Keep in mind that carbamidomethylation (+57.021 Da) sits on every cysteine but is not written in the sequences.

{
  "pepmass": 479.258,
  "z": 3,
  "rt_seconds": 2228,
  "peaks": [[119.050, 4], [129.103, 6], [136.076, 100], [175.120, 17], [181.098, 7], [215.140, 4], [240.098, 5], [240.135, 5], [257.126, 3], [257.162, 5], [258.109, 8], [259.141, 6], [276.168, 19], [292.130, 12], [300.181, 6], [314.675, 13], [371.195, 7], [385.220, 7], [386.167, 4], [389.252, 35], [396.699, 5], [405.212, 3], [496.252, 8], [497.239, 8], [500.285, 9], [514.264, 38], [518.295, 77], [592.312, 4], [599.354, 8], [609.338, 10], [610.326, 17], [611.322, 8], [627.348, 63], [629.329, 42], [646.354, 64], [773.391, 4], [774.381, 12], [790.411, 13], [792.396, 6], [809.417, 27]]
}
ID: KQQEIYQELTR
Probability correct: 99%
Modified residues: none; Molecular formula: C62H102N18O21; Protein match: CD209 antigen (CD209, Q9NNX6); Order taken from the database: K1-Q2
Peak identities: 175.120 [y1 +R] | 276.168 [y2 +T] | 389.252 [y3 +L] | 518.295 [y4 +E] | 646.354 [y5 +Q] | 809.417 [y6 +Y] | 405.212 [y6^2] | 257.162 [b2 +KQ] | 385.220 [b3 +Q] | 514.264 [b4 +E] | 627.348 [b5 +I] | 790.411 [b6 +Y] | 259.141 [y2-NH3] | 500.285 [y4-H2O] | 629.329 [y5-NH3] | 314.675 [y5-H2O^2] | 792.396 [y6-NH3] | 396.699 [y6-NH3^2] | 240.135 [b2-NH3] | 496.252 [b4-H2O] | 497.239 [b4-NH3] | 609.338 [b5-H2O] | 610.326 [b5-NH3] | 773.391 [b6-NH3] | 599.354 [a5] | 215.140 [internal LT] | 240.098 [internal QE-H2O] | 257.126 [internal QQ] | 258.109 [internal QE] | 292.130 [internal YQ] | 371.195 [internal QEI] | 386.167 [internal QQE] | 136.076 [immonium Y]

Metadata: In terms of species, the sample is from Homo sapiens. Which fragmentation method? HCD.